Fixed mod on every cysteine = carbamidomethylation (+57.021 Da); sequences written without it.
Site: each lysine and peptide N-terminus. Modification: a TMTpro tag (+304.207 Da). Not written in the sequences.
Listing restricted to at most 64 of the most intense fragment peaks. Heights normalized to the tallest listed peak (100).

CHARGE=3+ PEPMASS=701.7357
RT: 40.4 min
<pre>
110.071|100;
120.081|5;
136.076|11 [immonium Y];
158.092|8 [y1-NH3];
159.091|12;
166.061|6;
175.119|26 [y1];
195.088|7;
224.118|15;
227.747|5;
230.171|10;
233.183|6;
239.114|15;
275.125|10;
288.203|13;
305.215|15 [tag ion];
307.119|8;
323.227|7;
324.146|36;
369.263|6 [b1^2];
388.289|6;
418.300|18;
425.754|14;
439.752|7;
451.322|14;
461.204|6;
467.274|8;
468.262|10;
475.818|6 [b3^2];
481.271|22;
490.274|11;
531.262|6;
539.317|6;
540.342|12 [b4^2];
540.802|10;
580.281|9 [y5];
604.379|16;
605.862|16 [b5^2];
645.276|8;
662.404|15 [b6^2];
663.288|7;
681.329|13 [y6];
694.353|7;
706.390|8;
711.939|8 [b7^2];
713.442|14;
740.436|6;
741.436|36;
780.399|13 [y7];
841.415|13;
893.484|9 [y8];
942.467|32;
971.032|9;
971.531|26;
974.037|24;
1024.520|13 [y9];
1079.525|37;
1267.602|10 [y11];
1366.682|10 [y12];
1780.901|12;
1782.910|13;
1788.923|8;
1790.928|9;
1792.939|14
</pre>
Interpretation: KVNEMIVTGQYGR, probability 99%
Modified residues: only the fixed ones; Calculated mass: 2102.1803 Da; Explained intensity: 22%; Cleavages seen: 9 of 12; Observed mass: 2102.185 Da

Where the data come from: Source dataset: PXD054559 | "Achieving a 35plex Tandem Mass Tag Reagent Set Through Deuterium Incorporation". Sample species: Homo sapiens. Cleavage enzyme: trypsin. Fragmentation | HCD.